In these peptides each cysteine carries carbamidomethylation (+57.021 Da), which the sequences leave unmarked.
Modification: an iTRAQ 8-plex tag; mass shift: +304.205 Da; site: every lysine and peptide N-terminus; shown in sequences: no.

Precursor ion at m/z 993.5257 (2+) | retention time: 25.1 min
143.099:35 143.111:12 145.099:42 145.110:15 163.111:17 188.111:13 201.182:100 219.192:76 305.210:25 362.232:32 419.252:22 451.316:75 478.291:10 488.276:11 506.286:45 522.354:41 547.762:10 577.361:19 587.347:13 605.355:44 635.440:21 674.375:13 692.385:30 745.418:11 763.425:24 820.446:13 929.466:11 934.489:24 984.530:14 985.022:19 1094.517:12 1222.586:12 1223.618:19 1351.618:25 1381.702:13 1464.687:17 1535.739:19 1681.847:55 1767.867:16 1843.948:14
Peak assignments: y_1 = 451.316 | y_2 = 522.354 | y_3 = 635.440 | y_8 = 1223.618 | y_10 = 1381.702 | b_1 = 362.232 | b_2 = 419.252 | b_3 = 506.286 | b_4 = 605.355 | b_5 = 692.385 | b_6 = 763.425 | b_7 = 820.446 | b_8 = 934.489 | b_9 = 1094.517 | b_10 = 1222.586 | b_11 = 1351.618 | b_12 = 1464.687 | b_13 = 1535.739 | b_3-H2O = 488.276 | b_4-H2O = 587.347 | b_5-H2O = 674.375 | b_6-H2O = 745.418 | a_3 = 478.291 | a_4 = 577.361 | parent-H2O++ = 984.530 | parent-NH3++ = 985.022 | cleaved tag = 305.210
Peptide call: GGSVSAGNCQELAK
P(correct): 99%
Other candidates: nothing close
PTMs: only the fixed ones
Formula: C68[13C]14H140N24[15N]2O28S
Precursor mass error: -4.7 ppm
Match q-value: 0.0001
Protein match: Triosephosphate isomerase (TIM, K0E682)
Species: Penaeus vannamei
Neutral mass: 1985.037 Da
Peptide ends: one end was not made by the enzyme

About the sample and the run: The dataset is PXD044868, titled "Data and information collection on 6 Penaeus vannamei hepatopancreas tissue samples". Derived from Penaeus vannamei. Sample details: material: hepatopancreas; treatment: white spot syndrome virus infection; time: 12 h post infection. Digestion of the proteins employed trypsin. Spectrometer: Q Exactive HF.